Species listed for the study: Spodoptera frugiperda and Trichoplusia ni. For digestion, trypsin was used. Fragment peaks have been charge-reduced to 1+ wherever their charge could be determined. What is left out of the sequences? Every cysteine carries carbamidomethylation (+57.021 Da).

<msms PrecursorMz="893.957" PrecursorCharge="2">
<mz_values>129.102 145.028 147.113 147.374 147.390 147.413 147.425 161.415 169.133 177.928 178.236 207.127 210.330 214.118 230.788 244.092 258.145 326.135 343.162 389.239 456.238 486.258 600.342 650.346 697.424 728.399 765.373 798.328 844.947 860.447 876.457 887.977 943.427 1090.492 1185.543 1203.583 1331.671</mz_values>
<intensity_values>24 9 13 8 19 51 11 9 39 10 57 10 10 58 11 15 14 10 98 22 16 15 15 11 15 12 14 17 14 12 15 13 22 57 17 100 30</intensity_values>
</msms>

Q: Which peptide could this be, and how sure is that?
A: {"VNELKLDDNDELLEK": 0.99}

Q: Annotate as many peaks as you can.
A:
147.113  y1 +K
389.239  y3 +LE
860.447  y7
1090.492  y9 +DD
1203.583  y10 +L
1331.671  y11 +K
214.118  b2 +VN
343.162  b3 +E
456.238  b4 +L
697.424  b6 +KL
129.102  y1-H2O
258.145  y2-H2O
326.135  b3-NH3
244.092  internal NE

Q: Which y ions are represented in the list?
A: y1, y3, y7, y9, y10 and y11.

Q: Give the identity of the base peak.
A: m/z 1203.583 = y10; the last 10 residues (LDDNDELLEK), charge 1+.

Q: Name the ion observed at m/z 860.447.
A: m/z 860.447: y7, the last 7 residues (NDELLEK), charge 1+.

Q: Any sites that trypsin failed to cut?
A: 1 missed: after K5.